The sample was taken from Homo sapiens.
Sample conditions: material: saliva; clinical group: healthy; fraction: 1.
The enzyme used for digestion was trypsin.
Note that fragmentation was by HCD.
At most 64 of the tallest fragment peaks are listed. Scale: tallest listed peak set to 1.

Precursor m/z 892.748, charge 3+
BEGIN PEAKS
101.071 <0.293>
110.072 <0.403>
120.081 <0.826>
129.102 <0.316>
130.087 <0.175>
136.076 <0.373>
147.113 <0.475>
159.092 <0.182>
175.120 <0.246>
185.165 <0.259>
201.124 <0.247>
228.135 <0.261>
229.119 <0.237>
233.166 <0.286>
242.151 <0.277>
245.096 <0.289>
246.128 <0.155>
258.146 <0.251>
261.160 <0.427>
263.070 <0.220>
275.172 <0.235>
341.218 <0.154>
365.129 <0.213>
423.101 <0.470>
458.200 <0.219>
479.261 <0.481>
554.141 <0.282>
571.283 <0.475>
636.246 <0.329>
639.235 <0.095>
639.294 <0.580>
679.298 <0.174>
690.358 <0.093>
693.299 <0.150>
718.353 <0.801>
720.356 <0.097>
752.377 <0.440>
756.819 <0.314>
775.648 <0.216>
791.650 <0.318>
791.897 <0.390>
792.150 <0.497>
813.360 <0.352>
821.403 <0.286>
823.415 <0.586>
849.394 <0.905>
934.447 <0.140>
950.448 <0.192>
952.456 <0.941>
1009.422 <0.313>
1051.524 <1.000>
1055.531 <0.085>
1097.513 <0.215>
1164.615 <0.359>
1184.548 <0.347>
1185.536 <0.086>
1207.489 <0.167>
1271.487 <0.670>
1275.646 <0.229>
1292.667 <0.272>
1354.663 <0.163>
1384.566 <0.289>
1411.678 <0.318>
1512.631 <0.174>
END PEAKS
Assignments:
- imm Q, 101.071
- imm F, 120.081
- y_1-H2O, 129.102
- y_1-NH3, 130.087
- y_1, 147.113
- internal DL-CO, 201.124
- internal DL, 229.119
- internal LF-CO, 233.166
- internal IQ, 242.151
- y_2-NH3, 258.146
- internal LF, 261.160
- internal M(ox)D, 263.070
- y_2, 275.172
- internal QLV, 341.218
- internal C(cam)GF, 365.129
- internal C(cam)M(ox)D, 423.101
- b_4, 458.200
- y_4, 479.261
- internal MC(cam)M(ox)D, 554.141
- b_5, 571.283
- b_10++, 636.246
- y_5, 639.294
- a_6, 690.358
- b_6, 718.353
- y_6, 752.377
- b_12++, 756.819
- b_13++, 813.360
- a_7, 821.403
- y_7, 823.415
- b_7, 849.394
- y_8-H2O, 934.447
- y_8, 952.456
- b_8, 1009.422
- y_9, 1051.524
- y_10, 1164.615
- b_10-CH4SO, 1207.489
- b_10, 1271.487
- y_11-NH3, 1275.646
- y_11, 1292.667
- b_11, 1384.566
- b_12, 1512.631
Leading candidate: RGEDLFMC(cam)M(ox)DIQLVEALC(cam)GFQK - confident
Elemental formula: C114H182N30O36S4
Share of listed intensity explained: 74%
Source protein: DnaJ homolog subfamily A member 1 (DNAJA1, P31689)
Precursor neutral mass: 2675.222 Da
Residues whose order the peaks leave open: R1-D4, M9-D10, G19-F20